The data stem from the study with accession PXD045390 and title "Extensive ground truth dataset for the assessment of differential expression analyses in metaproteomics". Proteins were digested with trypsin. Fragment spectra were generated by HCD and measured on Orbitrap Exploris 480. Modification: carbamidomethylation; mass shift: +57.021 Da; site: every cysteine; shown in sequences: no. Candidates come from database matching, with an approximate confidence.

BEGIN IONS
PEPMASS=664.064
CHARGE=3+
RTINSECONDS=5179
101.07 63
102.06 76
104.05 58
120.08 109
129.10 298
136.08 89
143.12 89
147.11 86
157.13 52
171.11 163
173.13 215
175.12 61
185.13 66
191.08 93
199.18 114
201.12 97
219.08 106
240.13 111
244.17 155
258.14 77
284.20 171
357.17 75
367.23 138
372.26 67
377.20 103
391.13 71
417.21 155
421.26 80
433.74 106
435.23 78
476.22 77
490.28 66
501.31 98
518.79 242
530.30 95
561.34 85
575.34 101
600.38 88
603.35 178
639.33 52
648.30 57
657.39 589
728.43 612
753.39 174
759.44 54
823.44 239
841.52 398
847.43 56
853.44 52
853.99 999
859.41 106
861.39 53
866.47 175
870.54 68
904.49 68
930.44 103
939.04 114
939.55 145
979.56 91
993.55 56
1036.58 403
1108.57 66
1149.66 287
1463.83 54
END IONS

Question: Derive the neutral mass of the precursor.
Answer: From (m/z − 1.00728) × 3 we get 1989.170 Da.

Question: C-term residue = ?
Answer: It is lysine (K).

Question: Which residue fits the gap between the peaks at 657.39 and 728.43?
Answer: The observed gap, 71.04, agrees with the residue mass of alanine (A), 71.04.

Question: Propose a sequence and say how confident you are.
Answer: LGIPLREQEILAGVEKPK (prob. 99%)

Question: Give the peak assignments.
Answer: imm(Q) (101.07) | imm(E) (102.06) | y(1)-H2O (129.10) | a(2) (143.12) | y(1) (147.11) | int. LA-CO (157.13) | b(2) (171.11) | int. LA (185.13) | int. EK-H2O (240.13) | y(2) (244.17) | int. EK (258.14) | b(3) (284.20) | int. AGVE (357.17) | y(3) (372.26) | y(8)++ (421.26) | y(4) (501.31) | b(9)++ (518.79) | b(10)++ (575.34) | y(5) (600.38) | y(6) (657.39) | y(7) (728.43) | int. PLREQE (753.39) | y(8) (841.52) | y(15)++ (853.99) | y(17)++ (939.04) | y(17)++ iso1 (939.55) | b(9) (1036.58) | b(10) (1149.66)

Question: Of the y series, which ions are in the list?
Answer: y1, y2, y3, y4, y5, y6, y7, y8, y15 and y17.

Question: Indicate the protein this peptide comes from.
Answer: Iron-sulfur cluster formation subunit protein (sufB, Q1MG53, Rhizobium johnstonii), residues 115 to 132; number of other genes with the same peptide: 5.

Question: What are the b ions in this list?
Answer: b2, b3, b9 and b10.